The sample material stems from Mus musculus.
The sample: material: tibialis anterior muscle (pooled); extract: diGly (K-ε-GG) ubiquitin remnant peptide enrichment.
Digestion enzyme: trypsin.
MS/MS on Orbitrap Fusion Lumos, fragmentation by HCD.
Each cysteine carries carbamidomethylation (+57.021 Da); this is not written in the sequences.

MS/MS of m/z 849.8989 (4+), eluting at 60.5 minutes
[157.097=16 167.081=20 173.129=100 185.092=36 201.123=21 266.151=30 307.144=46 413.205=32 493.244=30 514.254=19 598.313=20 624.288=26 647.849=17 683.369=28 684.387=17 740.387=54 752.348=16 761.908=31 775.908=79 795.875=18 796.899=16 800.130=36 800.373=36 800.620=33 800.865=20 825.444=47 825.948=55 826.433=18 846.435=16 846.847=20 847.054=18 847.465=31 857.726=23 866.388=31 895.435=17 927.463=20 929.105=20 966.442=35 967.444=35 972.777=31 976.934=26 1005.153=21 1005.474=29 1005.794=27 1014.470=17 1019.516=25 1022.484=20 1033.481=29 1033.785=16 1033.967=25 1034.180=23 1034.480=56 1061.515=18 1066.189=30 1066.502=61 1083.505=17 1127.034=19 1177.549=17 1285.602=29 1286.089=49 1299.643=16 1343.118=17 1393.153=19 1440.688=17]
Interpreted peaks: 307.144 is y2 +CK, 493.244 is y4 +SV, 624.288 is y5 +M, 752.348 is y6 +Q, 866.388 is y7 +N, 967.444 is y8 +T, 1440.688 is y13, 976.934 is y17 2+, 1033.481 is y18 2+ +I, 201.123 is b2 +SL, 173.129 is a2, 413.205 is internal PSVE, 514.254 is internal PSVET
Matches:
1) SLPSVETLGCTSVICSDKTGTLTTNQMSVCK plus a sodium ion in place of a proton (+21.982 Da), site not determined [weak]
Neutral mass: 3395.566 Da